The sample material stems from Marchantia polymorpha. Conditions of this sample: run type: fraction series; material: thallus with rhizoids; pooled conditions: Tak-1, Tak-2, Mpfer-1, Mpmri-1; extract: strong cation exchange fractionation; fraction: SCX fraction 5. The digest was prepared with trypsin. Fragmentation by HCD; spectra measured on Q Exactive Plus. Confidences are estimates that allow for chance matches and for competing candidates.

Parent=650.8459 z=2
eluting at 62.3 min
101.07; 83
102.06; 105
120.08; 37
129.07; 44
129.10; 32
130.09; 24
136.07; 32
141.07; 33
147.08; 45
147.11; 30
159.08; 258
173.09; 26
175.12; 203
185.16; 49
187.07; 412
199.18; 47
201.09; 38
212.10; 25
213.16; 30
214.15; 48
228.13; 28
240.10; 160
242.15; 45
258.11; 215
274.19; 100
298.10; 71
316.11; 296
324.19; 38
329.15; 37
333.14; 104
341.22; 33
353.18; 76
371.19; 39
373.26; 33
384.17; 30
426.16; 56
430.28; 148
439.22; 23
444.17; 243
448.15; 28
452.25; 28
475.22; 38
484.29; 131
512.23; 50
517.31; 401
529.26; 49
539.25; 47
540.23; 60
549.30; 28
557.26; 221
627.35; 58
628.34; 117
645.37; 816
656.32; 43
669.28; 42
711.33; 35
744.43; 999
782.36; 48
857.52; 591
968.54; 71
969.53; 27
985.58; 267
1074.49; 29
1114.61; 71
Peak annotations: 175.12 = y1 +R; 274.19 = y2 +V; 373.26 = y3 +V; 430.28 = y4 +G; 517.31 = y5 +S; 645.37 = y6 +Q; 744.43 = y7 +V; 857.52 = y8 +L; 985.58 = y9 +Q; 187.07 = b2 +DA; 316.11 = b3 +E; 444.17 = b4 +Q; 557.26 = b5 +L; 656.32 = b6 +V; 627.35 = y6-18; 628.34 = y6-17; 968.54 = y9-17; 484.29 = y9-18(2+); 549.30 = y10-17(2+); 298.10 = b3-18; 426.16 = b4-18; 539.25 = b5-18; 540.23 = b5-17; 159.08 = a2; 529.26 = a5; 173.09 = AE-28 internal; 185.16 = LV-28 internal; 201.09 = AE internal; 213.16 = LV internal; 214.15 = QL-28 internal; 228.13 = VQ internal; 240.10 = EQ-18 internal; 242.15 = QL internal; 258.11 = EQ internal; 329.15 = AEQ internal; 341.22 = QLV internal; 353.18 = EQL-18 internal; 371.19 = EQL internal; 101.07 = imm Q; 102.06 = imm E
Interpretation: DAEQLVQSGVVR [99%]
Backbone bonds with an ion: 10 of 11
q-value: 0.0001
Protein match: Rhodanese domain-containing protein (AXG93_4689s1200, A0A176WL94)
Taxon: Marchantia polymorpha
Neutral mass: 1299.677 Da